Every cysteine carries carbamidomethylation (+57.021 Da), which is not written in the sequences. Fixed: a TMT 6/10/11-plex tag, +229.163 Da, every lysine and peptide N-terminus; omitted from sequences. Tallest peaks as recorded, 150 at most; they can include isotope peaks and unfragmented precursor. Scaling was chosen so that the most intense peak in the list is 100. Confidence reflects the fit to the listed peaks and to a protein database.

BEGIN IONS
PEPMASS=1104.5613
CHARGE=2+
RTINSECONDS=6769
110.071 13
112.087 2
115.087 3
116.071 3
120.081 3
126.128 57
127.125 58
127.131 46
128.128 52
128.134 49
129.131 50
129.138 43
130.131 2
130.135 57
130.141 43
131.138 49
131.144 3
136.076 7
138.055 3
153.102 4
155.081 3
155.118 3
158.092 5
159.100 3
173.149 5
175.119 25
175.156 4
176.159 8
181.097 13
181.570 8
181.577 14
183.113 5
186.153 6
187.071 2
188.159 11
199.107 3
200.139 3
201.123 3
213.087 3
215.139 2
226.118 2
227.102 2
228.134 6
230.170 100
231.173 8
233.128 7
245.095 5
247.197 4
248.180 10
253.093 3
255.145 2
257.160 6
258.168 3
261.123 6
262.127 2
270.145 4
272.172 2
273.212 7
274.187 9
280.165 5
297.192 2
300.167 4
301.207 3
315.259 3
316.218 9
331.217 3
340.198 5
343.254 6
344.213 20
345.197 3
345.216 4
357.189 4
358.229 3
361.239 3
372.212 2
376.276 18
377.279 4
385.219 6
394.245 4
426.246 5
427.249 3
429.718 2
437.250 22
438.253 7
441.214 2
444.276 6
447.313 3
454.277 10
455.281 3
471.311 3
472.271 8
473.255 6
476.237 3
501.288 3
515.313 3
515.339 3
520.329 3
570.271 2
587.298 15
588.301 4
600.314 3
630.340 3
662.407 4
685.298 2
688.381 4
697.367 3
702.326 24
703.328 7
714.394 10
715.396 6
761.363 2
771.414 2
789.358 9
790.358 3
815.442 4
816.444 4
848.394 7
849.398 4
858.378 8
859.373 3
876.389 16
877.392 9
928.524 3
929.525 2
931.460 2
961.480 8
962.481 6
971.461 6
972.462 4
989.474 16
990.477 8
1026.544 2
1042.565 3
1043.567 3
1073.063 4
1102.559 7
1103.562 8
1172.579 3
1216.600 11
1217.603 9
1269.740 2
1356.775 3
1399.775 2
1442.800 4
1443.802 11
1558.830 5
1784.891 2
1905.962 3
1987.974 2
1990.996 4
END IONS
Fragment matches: 112.087 (R-NH3 immonium), 126.128 (reporter), 127.125 (reporter), 127.131 (reporter), 128.128 (reporter), 128.134 (reporter), 129.131 (reporter), 129.138 (reporter), 130.131 (reporter), 130.135 (reporter), 130.141 (reporter), 131.138 (reporter), 131.144 (reporter), 136.076 (Y immonium), 158.092 (y1-NH3), 175.119 (y1), 230.170 (cleaved tag), 231.173 (cleaved tag isotope), 257.160 (y2-NH3), 274.187 (y2), 316.218 (a1), 344.213 (b1), 345.216 (b1 isotope), 444.276 (a2), 454.277 (y4-CH4SO), 455.281 (y4-CH4SO isotope), 472.271 (b2), 570.271 (b3-NH3), 587.298 (b3), 588.301 (b3 isotope), 685.298 (b4-NH3), 702.326 (b4), 703.328 (b4 isotope), 714.394 (y6-CH4SO), 715.396 (y6-CH4SO isotope), 761.363 (y6-NH3), 789.358 (b5), 790.358 (b5 isotope), 815.442 (y7-CH4SO), 848.394 (a6), 849.398 (a6 isotope), 858.378 (b6-H2O), 876.389 (b6), 877.392 (b6 isotope), 928.524 (y8-CH4SO), 929.525 (y8-CH4SO isotope), 961.480 (a7), 962.481 (a7 isotope), 971.461 (b7-H2O), 972.462 (b7-H2O isotope), 989.474 (b7), 990.477 (b7 isotope), 1042.565 (y9-CH4SO), 1043.567 (y9-CH4SO isotope), 1102.559 (b8), 1103.562 (b8 isotope), 1216.600 (b9), 1217.603 (b9 isotope), 1442.800 (y13-CH4SO)
Proposed peptide: NQDDSSLLNLTPYPM(ox)VR
How sure: near certain
Mods: oxidation on M15
Molecular formula: C92[13C]4H155N24[15N]O32S
Error: -0.7 ppm
Explained intensity: 70%
Cleavages seen: 11 of 16
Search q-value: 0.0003
Source protein: Regulator of G-protein signaling 7-binding protein (Rgs7bp, Q8BQP9)
Position in protein: 226-242
Species: Mus musculus

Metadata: Taxon: Mus musculus. Sample details: strain: C57BL/6J background; material: hippocampus; time: postnatal day 20; extract: total proteome (phospho-enrichment flow-through), high-pH reversed-phase fraction; tmt mix: 5 control and 5 Ndr1/2 double knockout hippocampi; fraction: high-pH fraction 4. Digested with trypsin. Instrument: Orbitrap Eclipse (fragmentation by HCD).